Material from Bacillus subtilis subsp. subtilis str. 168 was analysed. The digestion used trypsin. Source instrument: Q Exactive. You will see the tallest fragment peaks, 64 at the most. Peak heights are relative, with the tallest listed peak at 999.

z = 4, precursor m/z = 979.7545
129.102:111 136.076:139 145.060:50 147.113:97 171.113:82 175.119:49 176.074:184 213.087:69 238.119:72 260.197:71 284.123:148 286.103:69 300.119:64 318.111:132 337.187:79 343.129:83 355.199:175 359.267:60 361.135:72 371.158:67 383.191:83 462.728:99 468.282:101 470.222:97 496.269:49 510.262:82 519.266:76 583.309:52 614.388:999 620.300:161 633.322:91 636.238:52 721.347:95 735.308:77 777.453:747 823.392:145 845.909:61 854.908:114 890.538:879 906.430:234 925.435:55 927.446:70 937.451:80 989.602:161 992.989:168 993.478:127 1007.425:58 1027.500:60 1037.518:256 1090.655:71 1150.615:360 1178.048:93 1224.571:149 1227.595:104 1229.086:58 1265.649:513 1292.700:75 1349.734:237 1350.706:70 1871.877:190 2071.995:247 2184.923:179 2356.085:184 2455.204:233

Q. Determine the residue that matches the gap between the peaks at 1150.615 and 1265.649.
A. A difference of 115.034 is observed; it matches aspartate (D), residue mass 115.027.

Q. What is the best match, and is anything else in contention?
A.
1. RHMQNGVTLIDPMNTYISPDAVIGSDTVIYPGTVIK (99%)

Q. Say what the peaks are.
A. 147.113: y1+, 260.197: y2+, 359.267: y3+, 614.388: y6+, 777.453: y7+, 890.538: y8+, 989.602: y9+, 1090.655: y10+, 1292.700: y12+, 1349.734: y13+, 823.392: b7+, 462.728: b8++, 1037.518: b9+, 519.266: b9++, 1150.615: b10+, 1265.649: b11+, 633.322: b11++, 854.908: b15++, 1871.877: b16+, 992.989: b17++, 2071.995: b18+, 1178.048: b21++, 1227.595: b22++, 129.102: y1-H2O+, 906.430: b8-H2O+, 510.262: b9-H2O++, 845.909: b15-H2O++, 927.446: b16-H2O++, 1027.500: b18-H2O++, 145.060: internal GS, 171.113: internal AV, 213.087: internal DP, 284.123: internal PDA, 300.119: internal SPD, 355.199: internal PGTV, 361.135: internal GSDT, 371.158: internal SPDA, 383.191: internal PDAV, 468.282: internal PGTVI, 136.076: immonium Y

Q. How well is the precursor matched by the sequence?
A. The error is -0.5 ppm, given a calculated m/z of 979.7550.